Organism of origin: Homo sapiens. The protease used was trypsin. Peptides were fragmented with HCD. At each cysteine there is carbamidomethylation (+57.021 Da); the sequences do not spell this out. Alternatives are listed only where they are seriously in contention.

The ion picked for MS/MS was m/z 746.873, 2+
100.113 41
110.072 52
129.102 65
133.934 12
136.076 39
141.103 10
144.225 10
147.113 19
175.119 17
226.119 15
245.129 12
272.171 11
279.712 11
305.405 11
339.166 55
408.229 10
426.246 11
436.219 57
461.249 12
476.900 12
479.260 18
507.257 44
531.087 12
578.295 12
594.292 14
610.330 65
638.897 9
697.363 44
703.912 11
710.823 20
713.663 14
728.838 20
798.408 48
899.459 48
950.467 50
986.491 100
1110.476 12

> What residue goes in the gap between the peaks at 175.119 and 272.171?
A gap of 97.052 fits proline (P), residue mass 97.053.

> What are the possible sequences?
* [-17.0265]-QGLGPASTTSPSPGPR 0.99

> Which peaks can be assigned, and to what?
y1 175.119 | internal-GPA 226.119 | y2 272.171 | b4 339.166 | y4 426.246 | b5 436.219 | a6 479.260 | b6 507.257 | b7 594.292 | y6 610.330 | y7 697.363 | y8 798.408 | y9 899.459 | y10 986.491

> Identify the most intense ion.
m/z 986.491 is due to y10, that is, the last 10 residues (STTSPSPGPR), charge 1+.

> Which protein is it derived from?
Rho GTPase-activating protein 4 (ARHGAP4, P98171), residues 890 to 905.